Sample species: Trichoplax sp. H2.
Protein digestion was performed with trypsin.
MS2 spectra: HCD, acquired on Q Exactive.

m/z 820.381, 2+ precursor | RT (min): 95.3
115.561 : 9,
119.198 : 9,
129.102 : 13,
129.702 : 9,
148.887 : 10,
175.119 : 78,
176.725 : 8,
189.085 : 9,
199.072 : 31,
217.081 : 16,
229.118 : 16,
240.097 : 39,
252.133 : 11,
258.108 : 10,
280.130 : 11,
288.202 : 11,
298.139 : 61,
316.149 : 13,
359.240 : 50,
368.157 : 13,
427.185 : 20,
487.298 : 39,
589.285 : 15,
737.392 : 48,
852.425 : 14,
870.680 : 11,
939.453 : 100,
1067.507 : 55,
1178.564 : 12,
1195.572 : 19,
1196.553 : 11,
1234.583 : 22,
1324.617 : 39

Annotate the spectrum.
m/z 175.119: y1+
m/z 288.202: y2+
m/z 359.240: y3+
m/z 487.298: y4+
m/z 737.392: y6+
m/z 852.425: y7+
m/z 939.453: y8+
m/z 1067.507: y9+
m/z 1195.572: y10+
m/z 1324.617: y11+
m/z 217.081: b2+
m/z 316.149: b3+
m/z 589.285: y10-H2O++
m/z 199.072: b2-H2O+
m/z 298.139: b3-H2O+
m/z 427.185: b4-H2O+
m/z 189.085: a2+
m/z 229.118: VE internal
m/z 240.097: EQ-H2O internal
m/z 258.108: EQ internal

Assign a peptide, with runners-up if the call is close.
ESVEQQSDSYQAIR, 0.99

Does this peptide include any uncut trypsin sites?
No missed sites.